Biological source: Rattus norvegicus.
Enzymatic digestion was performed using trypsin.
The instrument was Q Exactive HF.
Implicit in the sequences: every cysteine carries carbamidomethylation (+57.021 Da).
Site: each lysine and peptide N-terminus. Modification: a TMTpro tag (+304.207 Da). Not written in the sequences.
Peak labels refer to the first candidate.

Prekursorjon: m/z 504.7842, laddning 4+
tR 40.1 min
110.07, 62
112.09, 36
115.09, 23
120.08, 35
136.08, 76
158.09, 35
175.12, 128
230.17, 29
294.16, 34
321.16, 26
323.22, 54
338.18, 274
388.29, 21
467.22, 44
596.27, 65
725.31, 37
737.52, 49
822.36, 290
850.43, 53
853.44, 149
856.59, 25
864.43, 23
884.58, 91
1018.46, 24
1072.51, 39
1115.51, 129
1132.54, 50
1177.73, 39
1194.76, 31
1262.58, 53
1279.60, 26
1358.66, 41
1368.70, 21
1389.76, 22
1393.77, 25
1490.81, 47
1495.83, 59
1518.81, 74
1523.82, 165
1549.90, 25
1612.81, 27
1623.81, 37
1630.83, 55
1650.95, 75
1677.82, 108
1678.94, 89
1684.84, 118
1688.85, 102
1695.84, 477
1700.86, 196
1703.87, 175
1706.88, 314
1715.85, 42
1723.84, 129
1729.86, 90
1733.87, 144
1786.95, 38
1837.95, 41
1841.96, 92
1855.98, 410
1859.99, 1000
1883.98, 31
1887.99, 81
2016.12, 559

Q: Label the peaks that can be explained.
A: precursor = 2016.12, y(6) = 822.36, y(2) = 338.18, y(9)-NH3 = 1115.51, y(1) = 175.12, b(2) = 884.58, b(9) = 1678.94, immonium Y = 136.08, a(9) = 1650.95, y(4) = 596.27, y(10)-NH3 = 1262.58, y(9) = 1132.54, b(1) = 737.52, y(3) = 467.22, b(5)-NH3 = 1177.73, y(5) = 725.31, immonium R-NH3 = 112.09, immonium F = 120.08, y(1)-NH3 = 158.09, b(5) = 1194.76, y(10) = 1279.60, y(2)-NH3 = 321.16, b(8) = 1549.90, a(2) = 856.59, y(8)-NH3 = 1018.46

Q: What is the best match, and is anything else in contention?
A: KFPGRPEEEYR - 99%

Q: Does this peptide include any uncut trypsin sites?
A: 1; cleavage was missed after K1.

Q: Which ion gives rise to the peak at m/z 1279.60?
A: mz=1279.60; ion=y(10); description=the last 10 residues (FPGRPEEEYR), charge 1+

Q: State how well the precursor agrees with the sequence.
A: m/z calculated: 504.7844. Resulting error: -0.4 ppm.